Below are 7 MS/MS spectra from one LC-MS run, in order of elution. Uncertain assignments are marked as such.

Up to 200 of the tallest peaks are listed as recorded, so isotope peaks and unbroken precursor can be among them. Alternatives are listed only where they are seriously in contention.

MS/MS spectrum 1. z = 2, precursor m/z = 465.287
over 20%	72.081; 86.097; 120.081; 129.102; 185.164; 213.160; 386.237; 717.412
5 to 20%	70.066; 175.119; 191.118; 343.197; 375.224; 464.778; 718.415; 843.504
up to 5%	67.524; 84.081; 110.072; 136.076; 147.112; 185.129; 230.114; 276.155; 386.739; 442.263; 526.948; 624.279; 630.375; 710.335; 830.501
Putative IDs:
1. VLSAALVEK - confident
Explained intensity: 77% | Bond coverage: 7 of 8 | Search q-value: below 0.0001 | Source protein: Response regulator (PP_2942, Q88IQ7) | Position in protein: 414-422 | Protein's organism: Pseudomonas putida
Ion assignments:
imm L/I	86.097
a2+	185.164
imm V	72.081
y7+	717.412
b2+	213.160
y1-H2O+	129.102
y7+ isotope	718.415
int. LSAA	343.197
y3+	375.224
imm K-NH3	84.081
y6+	630.375
y8+	830.501
y2+	276.155
int. SAA	230.114
int. AL	185.129
b5+	442.263
y1+	147.112

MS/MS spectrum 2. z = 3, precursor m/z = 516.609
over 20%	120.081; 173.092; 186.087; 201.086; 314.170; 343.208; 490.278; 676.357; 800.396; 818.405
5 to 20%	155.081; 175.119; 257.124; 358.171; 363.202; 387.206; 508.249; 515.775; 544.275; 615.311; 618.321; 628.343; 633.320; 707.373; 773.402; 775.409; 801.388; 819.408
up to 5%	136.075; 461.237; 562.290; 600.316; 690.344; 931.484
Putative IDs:
1. KRDLDFPWFPAR - confident
Explained intensity: 33% | Bond coverage: 6 of 11 | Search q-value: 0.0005 | Source protein: aconitate hydratase (acnA-II, Q88KF4) | Position in protein: 65-76 | Protein's organism: Pseudomonas putida
Ion assignments:
imm F	120.081
y4+	490.278
y3+	343.208
y5+	676.357
b5+	628.343
y1+	175.119
y6+	773.402
b6+	775.409
y6++	387.206

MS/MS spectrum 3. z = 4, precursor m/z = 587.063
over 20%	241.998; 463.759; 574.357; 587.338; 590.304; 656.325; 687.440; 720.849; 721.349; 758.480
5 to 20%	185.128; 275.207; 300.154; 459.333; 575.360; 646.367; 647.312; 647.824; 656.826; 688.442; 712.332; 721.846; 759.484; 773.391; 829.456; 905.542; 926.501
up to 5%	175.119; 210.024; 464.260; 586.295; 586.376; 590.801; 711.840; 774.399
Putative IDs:
1. LAEHFHTLFTNEFAIDALKK - probable
Explained intensity: 66% | Bond coverage: 8 of 19 | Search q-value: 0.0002 | Source protein: Type I restriction-modification system, S subunit (hsdS, Q88DS7) | Position in protein: 296-315 | Protein's organism: Pseudomonas putida
Ion assignments:
b12++	720.849
b12++ isotope	721.349
y7+	758.480
y5+	574.357
y6+	687.440
b11++	656.325
b10-H2O++	590.304
int. AID	300.154
b11++ isotope	656.826
y7+ isotope	759.484
b2+	185.128
y6+ isotope	688.442
y2+	275.207
b12++ 2nd isotope	721.846
y4+	459.333
y8+	905.542
y5+ isotope	575.360
b12-NH3++	712.332
b12-H2O++	711.840
b10-H2O++ isotope	590.801

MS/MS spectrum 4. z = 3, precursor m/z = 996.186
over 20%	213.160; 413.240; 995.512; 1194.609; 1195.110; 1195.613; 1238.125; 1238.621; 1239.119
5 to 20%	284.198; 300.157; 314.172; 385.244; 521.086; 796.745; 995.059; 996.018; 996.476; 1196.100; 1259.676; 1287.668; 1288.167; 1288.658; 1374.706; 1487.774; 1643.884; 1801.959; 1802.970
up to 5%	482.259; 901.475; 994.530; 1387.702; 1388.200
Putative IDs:
1. VLAEVSPSSESVSAGVIDAEVQDKAVLMR - probable
Explained intensity: 85% | Bond coverage: 10 of 28 | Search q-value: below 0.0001 | Source protein: Chemotaxis protein (PP_4393, Q88ER0) | Position in protein: 153-181 | Protein's organism: Pseudomonas putida
Ion assignments:
y23++ isotope	1195.110
y23++	1194.609
y24++ isotope	1238.621
y24++	1238.125
y23++ 2nd isotope	1195.613
b4+	413.240
y24++ 2nd isotope	1239.119
b2+	213.160
y25++ isotope	1288.167
int. AEV	300.157
b3+	284.198
y17+	1801.959
y12+	1374.706
y25++	1287.668
y25++ 2nd isotope	1288.658
y15+	1643.884
a4+	385.244
y11+	1259.676
int. LAE	314.172
y17+ isotope	1802.970
y27++	1387.702
y19++	994.530
y27++ isotope	1388.200
y17++	901.475

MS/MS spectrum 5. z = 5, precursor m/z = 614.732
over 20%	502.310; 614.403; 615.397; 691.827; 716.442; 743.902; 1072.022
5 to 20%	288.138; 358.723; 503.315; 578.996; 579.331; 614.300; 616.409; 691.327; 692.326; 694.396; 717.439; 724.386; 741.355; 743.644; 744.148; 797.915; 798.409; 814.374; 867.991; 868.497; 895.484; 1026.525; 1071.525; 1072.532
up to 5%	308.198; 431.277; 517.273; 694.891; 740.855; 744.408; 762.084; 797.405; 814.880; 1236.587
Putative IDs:
1. VGMVFQHFELFPHLTITENLTIAQRK - probable
Explained intensity: 43% | Bond coverage: 7 of 25 | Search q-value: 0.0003 | Source protein: Glutamate / aspartate ABC transporter-ATP binding subunit (gltL, Q88NY5) | Position in protein: 91-116 | Protein's organism: Pseudomonas putida
Ion assignments:
y6+	716.442
y4+	502.310
y6+ isotope	717.439
y15++	867.991
y15++ isotope	868.497
y6++	358.723
y15+++	578.996
b3+	288.138
y12++	694.396
y15+++ isotope	579.331
y4+ isotope	503.315
y3+	431.277
y5++	308.198
y12++ isotope	694.891

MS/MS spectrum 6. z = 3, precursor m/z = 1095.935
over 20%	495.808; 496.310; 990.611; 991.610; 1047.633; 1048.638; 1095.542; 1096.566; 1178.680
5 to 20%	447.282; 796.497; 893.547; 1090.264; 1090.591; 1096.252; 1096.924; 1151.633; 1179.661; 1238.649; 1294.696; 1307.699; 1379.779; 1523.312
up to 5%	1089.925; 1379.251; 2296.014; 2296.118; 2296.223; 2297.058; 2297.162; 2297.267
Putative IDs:
1. QLSAEGILSLRPDVLVGTEEMGPPPVLAQIR - possible
Ion assignments:
y9+	990.611
y10+	1047.633
y9++	495.808
y9+ isotope	991.610
y10+ isotope	1048.638
y11+	1178.680
y9++ isotope	496.310
y8++	447.282
y8+	893.547
y12+	1307.699
y7+	796.497
precursor-NH3+++	1090.264
precursor-NH3+++ isotope	1090.591
b11-NH3+	1151.633
b22+	2296.223
y26++	1379.251
precursor-H2O+++	1089.925

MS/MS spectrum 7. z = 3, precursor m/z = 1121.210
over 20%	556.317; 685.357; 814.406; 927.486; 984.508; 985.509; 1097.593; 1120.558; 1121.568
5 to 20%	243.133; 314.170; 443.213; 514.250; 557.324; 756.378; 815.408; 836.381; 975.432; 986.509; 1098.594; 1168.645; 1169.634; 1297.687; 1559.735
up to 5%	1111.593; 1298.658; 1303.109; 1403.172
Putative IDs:
1. IEAEIAELDDGEEKDM[Oxidation]FLEALGLEEPGLNR - probable
Explained intensity: 71% | Bond coverage: 12 of 29 | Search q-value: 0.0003
Ion assignments:
y9+	984.508
y5+	556.317
y9+ isotope	985.509
y7+	814.406
y6+	685.357
y10+	1097.593
y8+	927.486
y5+ isotope	557.324
b4+	443.213
b3+	314.170
y12+	1297.687
y9+ 2nd isotope	986.509
y11+	1168.645
b2+	243.133
b7+	756.378
y7+ isotope	815.408
y10+ isotope	1098.594

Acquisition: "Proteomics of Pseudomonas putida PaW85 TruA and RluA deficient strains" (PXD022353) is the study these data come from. The sample material stems from Pseudomonas putida KT2440. Experimental condition: strain: PaW85 (KT2440 isogenic); material: whole cells; genotype: truA deletion; medium: M9 glucose + casamino acids; time: mid-log phase. Cleaved with trypsin. Acquisition instrument: LTQ Orbitrap XL.